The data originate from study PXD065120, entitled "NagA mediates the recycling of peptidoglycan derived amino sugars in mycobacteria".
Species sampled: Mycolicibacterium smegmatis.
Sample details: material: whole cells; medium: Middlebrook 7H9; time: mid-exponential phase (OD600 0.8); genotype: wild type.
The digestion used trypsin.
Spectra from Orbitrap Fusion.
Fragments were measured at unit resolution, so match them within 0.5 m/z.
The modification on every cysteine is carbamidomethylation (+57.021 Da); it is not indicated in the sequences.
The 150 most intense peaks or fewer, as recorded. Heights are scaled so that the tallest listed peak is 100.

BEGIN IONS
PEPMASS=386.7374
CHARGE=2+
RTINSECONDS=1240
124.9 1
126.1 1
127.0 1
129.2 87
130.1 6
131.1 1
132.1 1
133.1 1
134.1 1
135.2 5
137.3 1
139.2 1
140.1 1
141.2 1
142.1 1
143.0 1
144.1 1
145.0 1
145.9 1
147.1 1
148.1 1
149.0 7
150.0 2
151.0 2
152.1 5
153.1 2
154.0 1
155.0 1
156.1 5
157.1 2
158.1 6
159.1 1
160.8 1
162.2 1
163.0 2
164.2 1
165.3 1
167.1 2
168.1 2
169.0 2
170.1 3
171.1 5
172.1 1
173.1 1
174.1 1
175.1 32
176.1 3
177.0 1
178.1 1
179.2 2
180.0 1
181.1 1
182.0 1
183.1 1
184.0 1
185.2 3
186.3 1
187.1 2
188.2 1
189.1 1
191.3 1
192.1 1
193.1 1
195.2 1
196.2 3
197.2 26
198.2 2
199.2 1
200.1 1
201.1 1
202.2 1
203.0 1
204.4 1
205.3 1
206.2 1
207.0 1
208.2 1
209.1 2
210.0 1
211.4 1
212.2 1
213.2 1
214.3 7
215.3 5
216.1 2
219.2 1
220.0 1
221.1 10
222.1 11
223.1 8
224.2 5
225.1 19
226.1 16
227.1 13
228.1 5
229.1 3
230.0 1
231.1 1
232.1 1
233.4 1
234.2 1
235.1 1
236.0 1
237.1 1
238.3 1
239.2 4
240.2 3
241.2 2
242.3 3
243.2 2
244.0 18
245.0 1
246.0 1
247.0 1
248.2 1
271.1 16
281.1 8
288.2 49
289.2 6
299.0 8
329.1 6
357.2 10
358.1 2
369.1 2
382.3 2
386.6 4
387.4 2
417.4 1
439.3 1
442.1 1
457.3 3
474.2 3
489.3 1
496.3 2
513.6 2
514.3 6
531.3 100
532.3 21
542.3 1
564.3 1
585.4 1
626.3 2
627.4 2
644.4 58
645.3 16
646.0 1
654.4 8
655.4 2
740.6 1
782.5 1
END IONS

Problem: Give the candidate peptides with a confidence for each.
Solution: KIGGEIR (0.99)

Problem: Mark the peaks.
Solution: y1-NH3 158.1 | y1 175.1 | a2 214.3 | b2-NH3 225.1 | b2 242.3 | a3 or y2-NH3 271.1 | y2 288.2 | y4 474.2 | y5-NH3 514.3 | y5 531.3 | y5 isotope 532.3 | y6-NH3 627.4 | y6 644.4 | y6 isotope 645.3